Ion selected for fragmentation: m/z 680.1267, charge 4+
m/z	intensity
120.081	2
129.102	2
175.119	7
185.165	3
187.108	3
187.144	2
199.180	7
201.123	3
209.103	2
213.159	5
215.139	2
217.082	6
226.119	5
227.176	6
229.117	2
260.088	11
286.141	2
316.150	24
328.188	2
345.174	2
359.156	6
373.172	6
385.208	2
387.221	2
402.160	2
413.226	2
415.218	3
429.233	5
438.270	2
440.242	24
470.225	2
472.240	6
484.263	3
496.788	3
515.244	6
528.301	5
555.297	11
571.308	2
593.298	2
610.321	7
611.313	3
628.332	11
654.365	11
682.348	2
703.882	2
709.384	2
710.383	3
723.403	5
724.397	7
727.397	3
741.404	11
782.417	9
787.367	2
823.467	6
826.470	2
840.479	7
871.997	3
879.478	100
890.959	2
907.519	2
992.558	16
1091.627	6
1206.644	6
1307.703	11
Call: LTANDVLVISGDLVTDVLPGAVAATHR, 95%
Mods: none; Formula: C119H201N33O39; Theoretical neutral mass: 2716.4759 Da; Intensity explained: 72%; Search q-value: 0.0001; Precursor neutral mass: 2716.478 Da
Fragment ions:
ion	m/z
y1	175.119
int. VL-CO	185.165
a2	187.144
int. IS	201.123
int. VL	213.159
b2	215.139
int. TD	217.082
int. PGA	226.119
int. DL	229.117
int. SGD	260.088
int. GDL	286.141
int. VTD	316.150
int. DVL	328.188
int. ISGD	373.172
int. GDLV	385.208
int. TAND	402.160
y3	413.226
int. VTDV	415.218
int. DLVT	429.233
y9²⁺	440.242
y4	484.263
y10²⁺	496.788
b5	515.244
y5	555.297
y6	654.365
y14²⁺	703.882
b7-H2O	709.384
b7	727.397
y8	782.417
b8	826.470
y9	879.478
y10	992.558
y11	1091.627
y12	1206.644
y13	1307.703

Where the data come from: Protease for the digest: trypsin. Which instrument? Q Exactive.